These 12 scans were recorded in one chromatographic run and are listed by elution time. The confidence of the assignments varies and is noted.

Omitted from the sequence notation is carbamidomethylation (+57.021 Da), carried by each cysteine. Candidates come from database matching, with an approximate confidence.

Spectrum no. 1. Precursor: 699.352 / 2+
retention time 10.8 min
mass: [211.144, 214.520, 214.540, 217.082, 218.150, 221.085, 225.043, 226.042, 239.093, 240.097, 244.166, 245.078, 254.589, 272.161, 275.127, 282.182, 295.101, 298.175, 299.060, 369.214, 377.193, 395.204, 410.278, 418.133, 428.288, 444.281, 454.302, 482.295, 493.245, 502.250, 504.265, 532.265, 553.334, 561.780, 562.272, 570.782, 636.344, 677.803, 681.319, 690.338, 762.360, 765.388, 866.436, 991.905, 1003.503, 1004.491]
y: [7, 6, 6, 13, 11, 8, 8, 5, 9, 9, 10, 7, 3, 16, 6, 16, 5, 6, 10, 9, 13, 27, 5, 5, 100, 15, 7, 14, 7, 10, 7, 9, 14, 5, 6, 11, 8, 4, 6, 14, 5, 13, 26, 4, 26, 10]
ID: K(lac)GHHTETVFNR
Certainty: fairly high, 90%
Peak labels: b3-H2O = 377.19, b3 = 395.20, y8-H2O++ = 493.25, y8++ = 502.25, a4 = 504.27, b4 = 532.27, y9-H2O++ = 561.78, y9-NH3++ = 562.27, y9++ = 570.78, y5 = 636.34, p-H2O++ = 690.34, b6 = 762.36, y6 = 765.39, y7 = 866.44, y8 = 1003.50

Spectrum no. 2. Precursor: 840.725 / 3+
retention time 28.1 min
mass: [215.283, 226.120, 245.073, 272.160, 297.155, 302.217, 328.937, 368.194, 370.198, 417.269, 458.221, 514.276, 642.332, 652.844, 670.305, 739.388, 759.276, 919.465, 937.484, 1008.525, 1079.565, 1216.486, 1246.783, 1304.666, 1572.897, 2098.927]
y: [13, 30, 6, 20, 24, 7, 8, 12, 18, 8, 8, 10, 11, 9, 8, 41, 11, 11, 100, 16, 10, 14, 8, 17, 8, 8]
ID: AK(lac)ADPDCSNGQPQAAPTPGAPQNR
Certainty: low, 40%
Peak labels: internal QP = 226.12, b2 = 272.16, internal PQA = 297.16, internal PQAA = 368.19, y7++ = 370.20, b4 = 458.22, y4 = 514.28, y6 = 642.33, y13++ = 652.84, b6 = 670.31, y7 = 739.39, y9-H2O = 919.47, y9 = 937.48, y10 = 1008.53, y11 = 1079.57, b11 = 1216.49, y13 = 1304.67

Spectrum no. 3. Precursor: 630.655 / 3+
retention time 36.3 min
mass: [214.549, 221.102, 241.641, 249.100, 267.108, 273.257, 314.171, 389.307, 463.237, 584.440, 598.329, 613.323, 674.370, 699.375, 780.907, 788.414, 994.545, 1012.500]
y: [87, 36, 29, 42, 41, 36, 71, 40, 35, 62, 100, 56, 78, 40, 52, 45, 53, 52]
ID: ASGNYATVISHNPETK(lac)K at M+1
Certainty: low, 40%
Peak labels: y7++ = 463.24, y5 = 674.37, y6 = 788.41, y8 = 1012.50

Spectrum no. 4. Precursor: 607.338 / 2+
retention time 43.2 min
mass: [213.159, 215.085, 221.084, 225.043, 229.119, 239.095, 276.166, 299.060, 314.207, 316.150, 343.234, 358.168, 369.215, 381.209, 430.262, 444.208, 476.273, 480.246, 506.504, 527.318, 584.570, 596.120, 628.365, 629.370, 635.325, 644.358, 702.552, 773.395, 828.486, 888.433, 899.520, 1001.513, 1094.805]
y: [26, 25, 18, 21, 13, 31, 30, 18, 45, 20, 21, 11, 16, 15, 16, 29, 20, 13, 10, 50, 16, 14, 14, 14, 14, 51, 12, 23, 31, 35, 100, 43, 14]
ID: LVIDEPAK(lac)EK
Certainty: medium, 80%
Other possibilities: LVIDEPAKEK(lac) [very low, 10%]
Positional isomers that this scan does not fully resolve.
Peak labels under the best match: b2 = 213.16, internal PAK(lac) = 369.22, y3 = 476.27, y5 = 644.36, y6 = 773.40, y7 = 888.43, y8 = 1001.51

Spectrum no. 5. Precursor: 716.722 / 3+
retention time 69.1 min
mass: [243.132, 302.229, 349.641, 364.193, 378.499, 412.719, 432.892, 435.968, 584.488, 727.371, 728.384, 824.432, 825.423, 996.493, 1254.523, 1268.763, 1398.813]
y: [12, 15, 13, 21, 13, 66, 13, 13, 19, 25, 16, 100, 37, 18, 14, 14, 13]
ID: K(lac)PALFPEPAKTAPPASPEAR at M+1
Certainty: very low, 20%
Other possibilities: KPALFPEPAK(lac)TAPPASPEAR at M+1 [very low, 20%]
Positional isomers that this scan does not fully resolve.
Peak labels under the best match: y7++ = 364.19, y8++ = 412.72, y7 = 727.37, y8 = 824.43

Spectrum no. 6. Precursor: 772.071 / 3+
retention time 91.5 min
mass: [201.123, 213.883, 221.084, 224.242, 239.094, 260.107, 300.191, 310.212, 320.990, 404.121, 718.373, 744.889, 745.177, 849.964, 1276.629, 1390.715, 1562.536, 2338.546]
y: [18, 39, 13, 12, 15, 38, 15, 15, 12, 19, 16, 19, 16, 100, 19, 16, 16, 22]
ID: VCENIPIVLCGNKVDIK(lac)DR
Certainty: very low, 35%
Peak labels: b2 = 260.11, internal PIV = 310.21, internal CEN = 404.12, y5 = 718.37, y12++ = 744.89, y14++ = 849.96, y10 = 1276.63

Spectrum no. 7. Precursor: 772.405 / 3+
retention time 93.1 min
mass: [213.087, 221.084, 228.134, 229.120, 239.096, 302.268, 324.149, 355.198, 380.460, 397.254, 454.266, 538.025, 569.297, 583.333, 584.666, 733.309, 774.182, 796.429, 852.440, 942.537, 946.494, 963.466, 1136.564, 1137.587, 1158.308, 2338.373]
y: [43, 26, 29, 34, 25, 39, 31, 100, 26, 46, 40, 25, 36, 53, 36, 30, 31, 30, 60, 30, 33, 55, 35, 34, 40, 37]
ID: GPK(lac)VDINAPDVGVQGPDWHLK at M+1
Certainty: low, 40%
Peak labels: internal PD = 213.09, internal IN = 228.13, internal DI = 229.12, b3 = 355.20, y3 = 397.25, b4 = 454.27, b5 = 569.30, y4 = 583.33, b7 = 796.43, y7 = 852.44, b9-H2O = 946.49, y8-NH3 = 963.47, y10 = 1136.56

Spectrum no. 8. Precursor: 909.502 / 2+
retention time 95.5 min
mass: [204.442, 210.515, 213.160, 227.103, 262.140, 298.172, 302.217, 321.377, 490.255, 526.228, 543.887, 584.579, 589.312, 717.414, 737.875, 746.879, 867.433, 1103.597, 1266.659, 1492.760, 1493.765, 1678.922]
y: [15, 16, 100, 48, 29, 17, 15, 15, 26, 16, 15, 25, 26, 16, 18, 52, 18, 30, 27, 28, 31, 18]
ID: VLLPEYGGTK(lac)VVLDDK
Certainty: low, 40%
Peak labels: b2 = 213.16, internal PE = 227.10, y2 = 262.14, y4 = 490.26, y5 = 589.31, y13-H2O++ = 737.88, y13++ = 746.88, y10 = 1103.60, y11 = 1266.66, y13 = 1492.76, y13 M+1 = 1493.77

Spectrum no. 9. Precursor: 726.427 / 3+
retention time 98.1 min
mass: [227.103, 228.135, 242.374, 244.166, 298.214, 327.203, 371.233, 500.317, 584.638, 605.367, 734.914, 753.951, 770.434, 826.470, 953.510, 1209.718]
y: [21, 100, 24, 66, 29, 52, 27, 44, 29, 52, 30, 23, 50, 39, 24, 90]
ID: VVVQVLAEEPEAVLK(lac)GAKPK at M+1
Certainty: very low, 35%
Peak labels: internal EP = 227.10, internal VQ = 228.14, y2 = 244.17, b3 = 298.21, internal VVQ = 327.20, y5 = 500.32, y11++ = 605.37, y15++ = 826.47, y11 = 1209.72

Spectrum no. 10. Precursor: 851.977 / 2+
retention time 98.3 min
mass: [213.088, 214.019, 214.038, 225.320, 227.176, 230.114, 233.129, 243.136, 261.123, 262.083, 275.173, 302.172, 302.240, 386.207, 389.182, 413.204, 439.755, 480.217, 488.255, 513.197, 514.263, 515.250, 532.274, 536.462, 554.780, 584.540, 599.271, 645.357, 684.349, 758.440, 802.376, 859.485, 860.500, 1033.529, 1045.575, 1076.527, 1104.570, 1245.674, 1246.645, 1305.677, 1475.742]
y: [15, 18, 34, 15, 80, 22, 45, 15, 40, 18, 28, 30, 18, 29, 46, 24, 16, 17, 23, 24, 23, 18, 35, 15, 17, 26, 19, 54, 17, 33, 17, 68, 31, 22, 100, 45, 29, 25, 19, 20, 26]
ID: LLETK(lac)WTLLQEQK at M+1
Certainty: fairly high, 90%
Peak labels: b2 = 227.18, internal LE = 243.14, y2 = 275.17, internal TK(lac) = 302.17, y3-H2O = 386.21, y4-H2O = 514.26, y4-NH3 = 515.25, y4 = 532.27, y5 = 645.36, y6 = 758.44, y7 = 859.49, y8 = 1045.58, y9 = 1245.67

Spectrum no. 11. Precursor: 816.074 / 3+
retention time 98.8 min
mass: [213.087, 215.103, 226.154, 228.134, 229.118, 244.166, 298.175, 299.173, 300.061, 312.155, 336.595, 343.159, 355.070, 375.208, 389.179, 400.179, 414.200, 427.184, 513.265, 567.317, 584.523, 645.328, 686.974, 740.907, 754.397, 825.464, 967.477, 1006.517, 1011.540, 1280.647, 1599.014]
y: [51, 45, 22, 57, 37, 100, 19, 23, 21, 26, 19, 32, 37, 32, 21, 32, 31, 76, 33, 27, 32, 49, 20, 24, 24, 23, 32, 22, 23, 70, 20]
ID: VDINAPDVDVQGPDWHLK(lac)MPK
Certainty: very low, 35%
Peak labels: b2 = 215.10, y2-H2O = 226.15, y2 = 244.17, internal INA = 299.17, internal PDV = 312.16, internal DIN = 343.16, y3 = 375.21, internal DINA = 414.20, internal PDVD = 427.18, b5 = 513.27, y12++ = 754.40, y6 = 825.46, y16++ = 967.48, y7 = 1011.54, y10 = 1280.65

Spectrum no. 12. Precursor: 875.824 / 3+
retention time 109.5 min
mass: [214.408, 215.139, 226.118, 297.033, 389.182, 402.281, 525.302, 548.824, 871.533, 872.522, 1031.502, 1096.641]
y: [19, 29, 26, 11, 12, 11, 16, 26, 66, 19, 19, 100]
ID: TILQGSSEGTGLSALLPQPK(lac)NLTVK at M+1
Certainty: very low, 35%
Peak labels: b2 = 215.14, internal PQ = 226.12, internal PK(lac)NL = 525.30, y9++ = 548.82, y7 = 871.53, b11 = 1031.50, y9 = 1096.64

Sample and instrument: Species sampled: Homo sapiens. The study asks whether the sirtuins SIRT1 and SIRT3 remove lysine lactylation (Kla) and which proteins they target. Proteins from wild-type, SIRT1 knockout and SIRT3 knockout HepG2 cells were digested, and lactylated or acetylated peptides were enriched with pan-specific antibodies and quantified. The sample: strain: HepG2; material: cells; health: hepatoblastoma; genotype: SIRT1 knockout; extract: lysine lactylation peptide enrichment (pan anti-Kla). The digest was prepared with trypsin. Instrument and fragmentation method: Q Exactive HF, HCD.